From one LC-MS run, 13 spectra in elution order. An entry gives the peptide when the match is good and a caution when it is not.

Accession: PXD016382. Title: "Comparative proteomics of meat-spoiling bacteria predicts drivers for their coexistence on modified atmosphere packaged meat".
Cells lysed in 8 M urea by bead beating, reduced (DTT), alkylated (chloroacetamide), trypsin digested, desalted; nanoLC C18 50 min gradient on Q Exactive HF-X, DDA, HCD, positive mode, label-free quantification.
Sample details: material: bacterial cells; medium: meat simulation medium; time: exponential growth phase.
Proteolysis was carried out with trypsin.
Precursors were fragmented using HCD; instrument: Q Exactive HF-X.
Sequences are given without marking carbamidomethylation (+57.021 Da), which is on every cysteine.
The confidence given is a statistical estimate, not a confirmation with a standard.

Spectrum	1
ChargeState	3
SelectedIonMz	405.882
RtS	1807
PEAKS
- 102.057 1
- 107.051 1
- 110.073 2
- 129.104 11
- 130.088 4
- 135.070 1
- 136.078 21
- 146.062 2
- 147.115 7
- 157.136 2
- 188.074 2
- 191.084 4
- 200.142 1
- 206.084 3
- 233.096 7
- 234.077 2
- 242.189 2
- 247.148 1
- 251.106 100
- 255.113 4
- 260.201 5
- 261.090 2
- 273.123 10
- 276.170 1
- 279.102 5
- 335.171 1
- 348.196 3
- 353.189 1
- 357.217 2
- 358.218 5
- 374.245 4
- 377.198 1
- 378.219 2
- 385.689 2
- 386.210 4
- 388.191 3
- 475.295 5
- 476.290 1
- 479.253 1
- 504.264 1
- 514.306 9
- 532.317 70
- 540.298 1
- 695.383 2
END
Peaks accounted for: none
Assignment: unassigned

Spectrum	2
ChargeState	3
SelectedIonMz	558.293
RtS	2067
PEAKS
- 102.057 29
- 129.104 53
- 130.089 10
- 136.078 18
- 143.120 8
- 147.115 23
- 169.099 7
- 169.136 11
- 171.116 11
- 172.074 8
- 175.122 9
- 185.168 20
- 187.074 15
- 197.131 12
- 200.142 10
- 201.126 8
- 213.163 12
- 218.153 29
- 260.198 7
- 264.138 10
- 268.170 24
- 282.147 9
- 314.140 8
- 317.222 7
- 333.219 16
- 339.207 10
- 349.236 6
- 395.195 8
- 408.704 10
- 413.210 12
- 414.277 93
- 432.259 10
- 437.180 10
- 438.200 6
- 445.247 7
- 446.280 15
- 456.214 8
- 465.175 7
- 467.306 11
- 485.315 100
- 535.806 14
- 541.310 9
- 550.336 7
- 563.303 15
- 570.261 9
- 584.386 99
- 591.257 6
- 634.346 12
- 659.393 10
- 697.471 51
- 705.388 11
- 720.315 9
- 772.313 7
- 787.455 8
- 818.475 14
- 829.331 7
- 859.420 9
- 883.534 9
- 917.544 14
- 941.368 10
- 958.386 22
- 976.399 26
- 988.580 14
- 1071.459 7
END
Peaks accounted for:
485.315  y5
584.386  y6
414.277  y4
129.104  y1-H2O
697.471  y7
102.057  a1
218.153  y2
976.399  b9
268.170  internal VAP
147.115  y1
958.386  b9-H2O
185.168  internal IV-CO
187.074  internal GE
213.163  internal IV
197.131  internal PV
171.116  internal VA
169.136  internal PV-CO
130.089  y1-NH3
339.207  internal APVA
200.142  y2-H2O
570.261  b5-H2O
883.534  y9
456.214  b4-H2O
143.120  internal VA-CO
201.126  y2-NH3
317.222  y3
169.099  internal AP
349.236  y7^2+
Assignment: EDKTNSN(+0.98)GEIVAPVAK 0.95

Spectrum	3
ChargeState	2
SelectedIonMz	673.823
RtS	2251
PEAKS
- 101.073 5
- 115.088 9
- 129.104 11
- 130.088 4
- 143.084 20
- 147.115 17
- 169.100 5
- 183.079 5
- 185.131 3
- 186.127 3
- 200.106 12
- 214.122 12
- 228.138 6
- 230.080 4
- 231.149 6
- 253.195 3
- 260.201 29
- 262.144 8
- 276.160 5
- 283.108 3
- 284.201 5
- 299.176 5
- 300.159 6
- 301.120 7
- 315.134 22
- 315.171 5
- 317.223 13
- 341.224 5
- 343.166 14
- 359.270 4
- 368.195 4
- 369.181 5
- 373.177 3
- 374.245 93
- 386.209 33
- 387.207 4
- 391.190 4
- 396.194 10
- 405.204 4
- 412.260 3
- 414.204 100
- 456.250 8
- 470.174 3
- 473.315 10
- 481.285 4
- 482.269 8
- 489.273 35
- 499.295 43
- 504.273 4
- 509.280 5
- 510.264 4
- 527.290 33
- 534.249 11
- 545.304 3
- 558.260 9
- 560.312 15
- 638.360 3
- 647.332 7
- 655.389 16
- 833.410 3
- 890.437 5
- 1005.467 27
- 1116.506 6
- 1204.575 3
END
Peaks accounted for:
1005.467  y8
143.084  b2
147.115  y1
214.122  b3
129.104  y1-H2O
534.249  y4
115.088  a2
558.260  y9-H2O^2+
647.332  y5
1116.506  y9-NH3
890.437  y7
101.073  immonium Q
276.160  y2
130.088  y1-NH3
405.204  y3
186.127  a3
833.410  y6
1204.575  y10
Assignment: AAAQN(+0.98)GWIEEEK 0.99

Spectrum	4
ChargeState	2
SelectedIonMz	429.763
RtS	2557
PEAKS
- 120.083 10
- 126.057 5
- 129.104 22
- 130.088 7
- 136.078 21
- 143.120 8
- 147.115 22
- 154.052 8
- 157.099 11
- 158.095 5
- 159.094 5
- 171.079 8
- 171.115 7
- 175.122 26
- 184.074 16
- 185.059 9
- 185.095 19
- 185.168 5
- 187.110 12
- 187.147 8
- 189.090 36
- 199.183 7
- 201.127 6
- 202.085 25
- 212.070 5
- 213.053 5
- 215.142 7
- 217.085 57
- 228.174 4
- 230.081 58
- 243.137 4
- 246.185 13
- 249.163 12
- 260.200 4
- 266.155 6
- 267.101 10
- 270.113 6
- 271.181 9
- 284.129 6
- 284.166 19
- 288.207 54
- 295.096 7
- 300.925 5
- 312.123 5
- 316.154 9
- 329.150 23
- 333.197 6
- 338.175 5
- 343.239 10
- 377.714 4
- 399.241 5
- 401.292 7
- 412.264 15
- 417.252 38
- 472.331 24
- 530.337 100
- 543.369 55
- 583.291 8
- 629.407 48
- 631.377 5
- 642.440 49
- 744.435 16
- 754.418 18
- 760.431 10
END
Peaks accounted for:
217.085  b2
543.369  y5
288.207  y2
642.440  y6
189.090  a2
175.122  y1
472.331  y4
271.181  y2-NH3
316.154  b3
401.292  y3
158.095  y1-NH3
Assignment: SEVAAILR 0.99

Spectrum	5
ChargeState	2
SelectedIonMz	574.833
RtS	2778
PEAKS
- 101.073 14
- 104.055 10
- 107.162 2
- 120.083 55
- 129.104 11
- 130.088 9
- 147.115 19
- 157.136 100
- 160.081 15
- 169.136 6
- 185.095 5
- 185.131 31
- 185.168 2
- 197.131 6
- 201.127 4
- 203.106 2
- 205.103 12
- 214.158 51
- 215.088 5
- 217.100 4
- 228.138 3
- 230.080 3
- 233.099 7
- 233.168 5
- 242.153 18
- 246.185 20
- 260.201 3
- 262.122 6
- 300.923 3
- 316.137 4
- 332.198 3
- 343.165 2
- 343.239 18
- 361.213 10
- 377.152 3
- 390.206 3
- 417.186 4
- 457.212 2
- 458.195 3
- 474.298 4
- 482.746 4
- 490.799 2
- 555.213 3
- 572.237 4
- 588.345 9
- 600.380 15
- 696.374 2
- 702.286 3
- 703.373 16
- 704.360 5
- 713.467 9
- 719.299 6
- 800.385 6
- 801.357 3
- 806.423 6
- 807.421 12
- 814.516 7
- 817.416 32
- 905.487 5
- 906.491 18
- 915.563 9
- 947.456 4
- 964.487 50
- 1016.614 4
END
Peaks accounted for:
246.185  y2
147.115  y1
343.239  y3
600.380  y6
205.103  a2
129.104  y1-H2O
104.055  immonium M
713.467  y7
915.563  y9
130.088  y1-NH3
814.516  y8
233.099  b2
215.088  b2-H2O
316.137  b3-H2O
417.186  b4-H2O
1016.614  y10
Assignment: MTTTLGSLPVK selected as M+1 0.99

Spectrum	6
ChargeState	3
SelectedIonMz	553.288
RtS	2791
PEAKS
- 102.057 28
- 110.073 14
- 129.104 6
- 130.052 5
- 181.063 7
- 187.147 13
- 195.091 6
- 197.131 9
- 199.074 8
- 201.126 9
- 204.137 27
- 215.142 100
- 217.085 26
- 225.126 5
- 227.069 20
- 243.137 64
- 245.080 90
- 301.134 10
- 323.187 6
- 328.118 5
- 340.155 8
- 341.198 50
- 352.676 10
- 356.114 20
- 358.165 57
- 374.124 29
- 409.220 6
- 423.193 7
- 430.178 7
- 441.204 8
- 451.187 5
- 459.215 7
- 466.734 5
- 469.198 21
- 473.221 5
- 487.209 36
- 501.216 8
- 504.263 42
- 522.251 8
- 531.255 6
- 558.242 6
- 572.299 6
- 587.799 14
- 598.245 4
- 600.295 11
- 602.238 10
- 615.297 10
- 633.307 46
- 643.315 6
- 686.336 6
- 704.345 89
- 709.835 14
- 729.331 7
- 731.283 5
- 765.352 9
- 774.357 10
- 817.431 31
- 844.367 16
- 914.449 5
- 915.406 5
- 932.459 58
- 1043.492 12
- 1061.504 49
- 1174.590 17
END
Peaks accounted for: none
Assignment: no confident match

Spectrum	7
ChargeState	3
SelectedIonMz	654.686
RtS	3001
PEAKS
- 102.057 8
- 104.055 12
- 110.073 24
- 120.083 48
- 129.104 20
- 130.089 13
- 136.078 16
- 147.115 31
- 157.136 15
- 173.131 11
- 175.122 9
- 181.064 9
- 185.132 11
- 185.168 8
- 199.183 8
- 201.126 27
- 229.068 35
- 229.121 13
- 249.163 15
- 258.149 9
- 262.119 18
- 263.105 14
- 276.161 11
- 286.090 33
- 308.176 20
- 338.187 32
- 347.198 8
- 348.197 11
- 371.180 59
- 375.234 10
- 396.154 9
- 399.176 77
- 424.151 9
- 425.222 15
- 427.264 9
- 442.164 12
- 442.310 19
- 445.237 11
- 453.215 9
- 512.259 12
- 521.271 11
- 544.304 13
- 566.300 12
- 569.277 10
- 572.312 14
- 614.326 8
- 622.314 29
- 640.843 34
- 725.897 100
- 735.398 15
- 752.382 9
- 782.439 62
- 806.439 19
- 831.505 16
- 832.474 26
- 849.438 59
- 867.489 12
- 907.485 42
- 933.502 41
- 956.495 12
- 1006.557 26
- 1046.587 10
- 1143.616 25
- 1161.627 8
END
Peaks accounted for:
725.897  y14^2+
399.176  b4
782.439  y15^2+
371.180  a4
907.485  y9
229.068  b2
640.843  y12^2+
286.090  b3
338.187  internal HVT
147.115  y1
622.314  y6
201.126  internal VT
1006.557  y10
1143.616  y11
110.073  immonium H
129.104  y1-H2O
308.176  internal GIH
806.439  y8
735.398  y7
157.136  internal AI-CO
572.312  y11^2+
130.089  y1-NH3
512.259  b5
867.489  y17^2+
104.055  immonium M
956.495  b9
173.131  internal VT-CO
185.132  internal AI
276.161  y2
445.237  y9-H2O^2+
258.149  y2-H2O
614.326  b12^2+
347.198  y3
102.057  immonium E
Assignment: MN(-17.03)GLIGIHHVTAITSSAEK 0.70

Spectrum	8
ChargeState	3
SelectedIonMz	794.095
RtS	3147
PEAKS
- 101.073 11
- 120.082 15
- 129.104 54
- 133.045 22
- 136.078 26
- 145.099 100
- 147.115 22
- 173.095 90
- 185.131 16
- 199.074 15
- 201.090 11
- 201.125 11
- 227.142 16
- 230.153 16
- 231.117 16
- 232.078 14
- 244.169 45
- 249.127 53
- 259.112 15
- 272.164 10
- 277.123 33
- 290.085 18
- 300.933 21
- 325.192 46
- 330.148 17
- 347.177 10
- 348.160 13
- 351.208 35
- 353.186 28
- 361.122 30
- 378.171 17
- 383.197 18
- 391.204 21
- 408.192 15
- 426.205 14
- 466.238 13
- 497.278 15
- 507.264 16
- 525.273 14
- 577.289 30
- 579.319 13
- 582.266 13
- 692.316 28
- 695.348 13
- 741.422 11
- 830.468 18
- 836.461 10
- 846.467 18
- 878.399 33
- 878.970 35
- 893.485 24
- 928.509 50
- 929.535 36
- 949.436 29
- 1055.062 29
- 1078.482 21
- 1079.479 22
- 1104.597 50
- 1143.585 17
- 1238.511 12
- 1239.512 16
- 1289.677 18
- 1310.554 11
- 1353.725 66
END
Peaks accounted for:
145.099  a2
173.095  b2
1353.725  y13
129.104  y1-H2O
1104.597  y22^2+
928.509  y18^2+
244.169  a3
351.208  y3
878.970  y17^2+
1055.062  y21^2+
353.186  internal VN(-17.03)GV
136.078  immonium Y
893.485  y9
147.115  y1
1143.585  y11
507.264  b6-H2O
230.153  internal TK
120.082  immonium F
497.278  a6
408.192  b5-H2O
426.205  b5
525.273  b6
579.319  y5
466.238  y4
201.125  internal LS
741.422  y14^2+
272.164  b3
836.461  y8
Assignment: TAVN(-17.03)GVVSSTKPLSYGGTVIDGFK 0.75

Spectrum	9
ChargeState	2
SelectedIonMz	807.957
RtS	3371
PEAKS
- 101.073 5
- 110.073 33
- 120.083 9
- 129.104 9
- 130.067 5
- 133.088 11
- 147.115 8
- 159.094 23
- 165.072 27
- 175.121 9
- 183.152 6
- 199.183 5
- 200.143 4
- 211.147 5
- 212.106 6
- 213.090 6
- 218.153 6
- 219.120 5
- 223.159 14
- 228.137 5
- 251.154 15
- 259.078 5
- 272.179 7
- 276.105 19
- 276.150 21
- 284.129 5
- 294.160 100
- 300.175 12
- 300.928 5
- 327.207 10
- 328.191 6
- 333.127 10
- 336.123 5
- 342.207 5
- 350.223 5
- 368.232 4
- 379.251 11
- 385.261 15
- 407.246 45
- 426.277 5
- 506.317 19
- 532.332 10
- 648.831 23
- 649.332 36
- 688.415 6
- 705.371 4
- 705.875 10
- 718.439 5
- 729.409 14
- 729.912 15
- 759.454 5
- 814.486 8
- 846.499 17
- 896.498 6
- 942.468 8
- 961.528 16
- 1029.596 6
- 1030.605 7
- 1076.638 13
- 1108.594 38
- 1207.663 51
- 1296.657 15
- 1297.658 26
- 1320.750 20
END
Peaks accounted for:
294.160  b3
1207.663  y10
407.246  b4
1108.594  y9
110.073  immonium H
276.150  b3-H2O
1320.750  y11
506.317  b5
846.499  y7
961.528  y8
251.154  internal HI
729.912  y12^2+ isotope
385.261  y3
223.159  internal HI-CO
729.409  y12^2+
379.251  a4
532.332  y4
120.083  immonium F
129.104  a2
175.121  y1
183.152  internal PL-CO
101.073  immonium Q
718.439  y6
350.223  internal VHI
211.147  internal PL
368.232  y3-NH3
Assignment: GVHIVFDQSVFPLR selected as M+1 0.99

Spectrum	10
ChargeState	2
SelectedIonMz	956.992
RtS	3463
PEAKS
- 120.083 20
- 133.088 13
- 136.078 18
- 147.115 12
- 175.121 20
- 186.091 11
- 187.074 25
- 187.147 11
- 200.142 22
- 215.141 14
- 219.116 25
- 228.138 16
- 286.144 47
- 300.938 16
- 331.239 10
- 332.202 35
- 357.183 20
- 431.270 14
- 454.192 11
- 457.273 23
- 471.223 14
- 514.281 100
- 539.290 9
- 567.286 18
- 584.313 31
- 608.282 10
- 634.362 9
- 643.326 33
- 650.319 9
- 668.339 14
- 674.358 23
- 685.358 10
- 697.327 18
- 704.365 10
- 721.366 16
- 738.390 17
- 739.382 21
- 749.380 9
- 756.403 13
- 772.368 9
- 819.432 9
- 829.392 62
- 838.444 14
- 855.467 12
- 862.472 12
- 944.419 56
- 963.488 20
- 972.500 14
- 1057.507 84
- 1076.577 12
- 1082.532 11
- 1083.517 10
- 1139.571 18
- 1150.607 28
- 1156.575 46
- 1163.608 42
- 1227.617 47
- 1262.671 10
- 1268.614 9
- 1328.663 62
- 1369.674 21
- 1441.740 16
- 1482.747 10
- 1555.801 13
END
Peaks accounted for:
1163.608  y11
963.488  y9
175.121  y1
120.083  immonium F
1076.577  y10
1262.671  y12
749.380  b7
634.362  y6
Assignment: LSFGMNVSLDDVSTTGIR selected as M+1 0.90

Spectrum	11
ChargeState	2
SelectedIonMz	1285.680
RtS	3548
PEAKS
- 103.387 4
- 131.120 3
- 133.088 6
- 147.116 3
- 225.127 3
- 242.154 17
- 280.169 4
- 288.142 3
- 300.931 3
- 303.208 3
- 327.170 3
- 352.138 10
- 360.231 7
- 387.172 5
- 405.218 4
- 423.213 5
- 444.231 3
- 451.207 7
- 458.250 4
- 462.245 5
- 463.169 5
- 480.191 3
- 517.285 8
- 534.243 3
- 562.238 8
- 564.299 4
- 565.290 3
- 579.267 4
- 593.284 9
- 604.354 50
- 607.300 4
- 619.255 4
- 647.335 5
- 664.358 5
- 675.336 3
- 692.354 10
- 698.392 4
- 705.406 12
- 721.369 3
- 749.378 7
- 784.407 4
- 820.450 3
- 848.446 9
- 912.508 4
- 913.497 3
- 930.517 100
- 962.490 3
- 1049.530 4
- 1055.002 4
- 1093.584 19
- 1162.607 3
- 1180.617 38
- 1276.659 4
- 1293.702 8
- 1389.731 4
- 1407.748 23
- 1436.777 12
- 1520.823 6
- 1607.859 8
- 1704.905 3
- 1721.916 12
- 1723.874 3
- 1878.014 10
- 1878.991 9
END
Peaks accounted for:
930.517  y9
604.354  y6
1180.617  y11
1407.748  y13
1093.584  y10
242.154  b2
1721.916  y16
705.406  y7
692.354  b6
1878.014  y18
352.138  internal YGM
593.284  b5
848.446  b8
1293.702  y12
1607.859  y15
360.231  y4
451.207  internal YGMV
749.378  b7
1520.823  y14
462.245  b4
664.358  a6
1389.731  b13
912.508  y9-H2O
458.250  internal PFGGV
1276.659  b12
405.218  b3
1049.530  b10
1162.607  b11
565.290  a5
1704.905  y16-NH3
820.450  a8
675.336  b6-NH3
962.490  b9
147.116  y1
444.231  b4-H2O
327.170  internal PQT
913.497  y9-NH3
288.142  internal GMV
225.127  b2-NH3
303.208  y3
Assignment: LQYGMVGVNSINISYPQTPFGGVK selected as M+1 0.99

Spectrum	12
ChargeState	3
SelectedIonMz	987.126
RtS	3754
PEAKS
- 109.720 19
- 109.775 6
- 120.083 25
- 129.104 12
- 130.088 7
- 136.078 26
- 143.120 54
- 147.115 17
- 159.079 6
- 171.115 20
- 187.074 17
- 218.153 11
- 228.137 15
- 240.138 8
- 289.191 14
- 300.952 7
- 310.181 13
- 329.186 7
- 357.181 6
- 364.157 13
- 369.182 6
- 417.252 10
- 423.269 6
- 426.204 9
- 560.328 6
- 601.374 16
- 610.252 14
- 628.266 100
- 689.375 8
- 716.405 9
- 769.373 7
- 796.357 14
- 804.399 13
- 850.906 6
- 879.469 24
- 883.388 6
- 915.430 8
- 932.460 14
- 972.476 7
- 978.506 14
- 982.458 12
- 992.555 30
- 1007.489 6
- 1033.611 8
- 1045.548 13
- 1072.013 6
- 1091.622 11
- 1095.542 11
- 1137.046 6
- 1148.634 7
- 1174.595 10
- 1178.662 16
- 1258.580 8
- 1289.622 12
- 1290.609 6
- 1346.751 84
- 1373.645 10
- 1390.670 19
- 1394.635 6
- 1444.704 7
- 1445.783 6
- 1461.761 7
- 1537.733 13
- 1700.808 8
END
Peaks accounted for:
143.120  a2
136.078  immonium Y
120.083  immonium F
171.115  b2
1390.670  y11
147.115  y1
228.137  b3
932.460  y7
364.157  internal FTD
1537.733  y12
310.181  y2
804.399  y6
1045.548  y8
1289.622  y10
129.104  y1-H2O
1373.645  y11-NH3
1174.595  y9
1700.808  y13
915.430  y14^2+
689.375  y5
130.088  y1-NH3
769.373  y12^2+
329.186  a4
1072.013  y17^2+
560.328  y4
850.906  y13^2+
1007.489  y16^2+
1394.635  y23^2+
423.269  y3
357.181  b4
Assignment: GIGENDTEEALEYFTDELQDEHLYK selected as M+1 0.98

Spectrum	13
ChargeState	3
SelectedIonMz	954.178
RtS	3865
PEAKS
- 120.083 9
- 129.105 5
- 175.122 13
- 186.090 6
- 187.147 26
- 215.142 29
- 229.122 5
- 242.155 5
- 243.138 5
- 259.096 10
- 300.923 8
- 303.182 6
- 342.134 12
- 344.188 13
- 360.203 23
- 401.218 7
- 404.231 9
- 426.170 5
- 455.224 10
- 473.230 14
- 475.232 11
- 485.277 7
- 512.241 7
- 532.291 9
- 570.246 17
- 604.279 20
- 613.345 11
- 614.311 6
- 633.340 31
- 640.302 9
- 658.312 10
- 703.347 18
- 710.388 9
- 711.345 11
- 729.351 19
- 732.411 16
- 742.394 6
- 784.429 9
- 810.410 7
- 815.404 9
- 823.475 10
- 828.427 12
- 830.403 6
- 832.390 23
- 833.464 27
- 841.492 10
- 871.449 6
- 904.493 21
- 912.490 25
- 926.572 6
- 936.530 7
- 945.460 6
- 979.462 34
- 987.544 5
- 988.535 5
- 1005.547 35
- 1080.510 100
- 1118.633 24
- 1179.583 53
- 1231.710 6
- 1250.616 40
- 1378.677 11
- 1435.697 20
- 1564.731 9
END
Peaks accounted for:
1005.547  y9
633.340  y5
833.464  y7
912.490  b9
1118.633  y10
904.493  y8
570.246  internal PEDID
732.411  y6
175.122  y1
342.134  internal PED
784.429  b8
532.291  y4
120.083  immonium F
404.231  y3
871.449  b16^2+
303.182  y2
1231.710  y11
987.544  y9-H2O
242.155  internal AGL
Assignment: DAIKDAGLQPEDIDFIITATVTQTQR selected as M+1 0.99